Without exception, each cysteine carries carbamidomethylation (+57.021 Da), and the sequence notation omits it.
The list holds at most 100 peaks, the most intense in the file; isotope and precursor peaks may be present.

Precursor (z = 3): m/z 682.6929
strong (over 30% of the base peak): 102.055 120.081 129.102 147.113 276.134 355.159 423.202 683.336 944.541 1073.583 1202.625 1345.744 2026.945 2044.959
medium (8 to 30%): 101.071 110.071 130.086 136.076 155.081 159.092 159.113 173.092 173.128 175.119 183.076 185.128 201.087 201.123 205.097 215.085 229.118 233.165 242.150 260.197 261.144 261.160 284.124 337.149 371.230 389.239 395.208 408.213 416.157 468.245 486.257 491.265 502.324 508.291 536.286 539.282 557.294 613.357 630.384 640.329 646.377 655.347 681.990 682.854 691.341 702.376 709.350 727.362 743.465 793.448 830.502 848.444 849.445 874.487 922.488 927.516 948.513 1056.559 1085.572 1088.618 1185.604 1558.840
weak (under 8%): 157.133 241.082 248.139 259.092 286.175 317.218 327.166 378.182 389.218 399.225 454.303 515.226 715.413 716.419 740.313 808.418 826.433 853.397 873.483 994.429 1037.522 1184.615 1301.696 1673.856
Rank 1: EATALATSVEENSLQLELK, probability 0.99
Molecular formula: C87H148N22O34; Mass error: +2.0 ppm; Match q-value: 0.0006; Precursor neutral mass: 2045.057 Da; Residues whose order the peaks leave open: E1-A2, T3-L5, T7-S8
Peak identities: a1 102.055, y10 1202.625, y1 147.113, y8 944.541, y9 1073.583, b4-18 355.159, y1-18 129.102, y5 630.384, y4 502.324, y7 830.502, y2 260.197, y6 743.465, b5-18 468.245, a2 173.092, y1-17 130.086, b3-18 284.124, b6-18 539.282, Imm-Q 101.071, y10-17 1185.604, b8-18 727.362, y9-17 1056.559, y8-17 927.516, y3-18 371.230, b2 201.087, b7-18 640.329, b6 557.294, y3 389.239, b5 486.257, y5-17 613.357, b2-18 183.076, y11 1301.696, int(TAL) 286.175, y10-18 1184.615, b9-18 826.433

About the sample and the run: The sample was sourced from Nicotiana benthamiana. The sample: material: leaf nuclear fractions and isolated Cajal bodies; extract: fluorescence-activated sorted nuclei and particles, crosslink reversed; method: label-free, Orbitrap Exploris 480, top20 HCD; pooled peak list. Proteolysis: trypsin. Note that fragments of known charge are reported as if singly charged.